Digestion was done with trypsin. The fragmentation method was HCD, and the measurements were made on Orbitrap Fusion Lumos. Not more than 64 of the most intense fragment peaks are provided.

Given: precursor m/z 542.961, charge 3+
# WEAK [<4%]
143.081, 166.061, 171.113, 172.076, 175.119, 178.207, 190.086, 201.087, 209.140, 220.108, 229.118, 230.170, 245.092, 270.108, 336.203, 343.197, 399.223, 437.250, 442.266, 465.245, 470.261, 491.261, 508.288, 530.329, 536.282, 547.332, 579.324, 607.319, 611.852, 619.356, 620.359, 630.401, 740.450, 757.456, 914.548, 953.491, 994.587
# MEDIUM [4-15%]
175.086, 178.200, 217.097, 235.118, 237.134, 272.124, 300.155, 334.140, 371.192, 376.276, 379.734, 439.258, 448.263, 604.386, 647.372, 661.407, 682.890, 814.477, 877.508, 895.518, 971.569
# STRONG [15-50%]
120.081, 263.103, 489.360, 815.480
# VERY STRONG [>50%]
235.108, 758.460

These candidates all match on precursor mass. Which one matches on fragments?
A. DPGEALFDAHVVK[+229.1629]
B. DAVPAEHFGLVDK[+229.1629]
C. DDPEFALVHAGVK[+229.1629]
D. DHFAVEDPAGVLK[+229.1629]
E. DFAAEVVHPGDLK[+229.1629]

Option E.

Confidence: 0.99
Fragment annotation: 120.08 -> immonium F, 143.08 -> internal AA, 201.09 -> internal AE, 209.14 -> internal VH-CO, 229.12 -> internal EV, 230.17 -> intact tag, 235.11 -> a2+, 235.12 -> internal HP, 237.13 -> internal VH, 245.09 -> b2-H2O+, 263.10 -> b2+, 270.11 -> internal PGD, 272.12 -> internal AAE, 300.16 -> internal AEV, 334.14 -> b3+, 336.20 -> internal VVH, 371.19 -> internal AAEV, 376.28 -> y1+, 379.73 -> y5++, 399.22 -> internal AEVV, 439.26 -> y6-H2O++, 448.26 -> y6++, 465.25 -> internal EVVH, 489.36 -> y2+, 547.33 -> y8++, 604.39 -> y3+, 611.85 -> y9++, 647.37 -> y10++, 661.41 -> y4+, 682.89 -> y11++, 740.45 -> y5-H2O+, 758.46 -> y5+, 877.51 -> y6-H2O+, 895.52 -> y6+, 994.59 -> y7+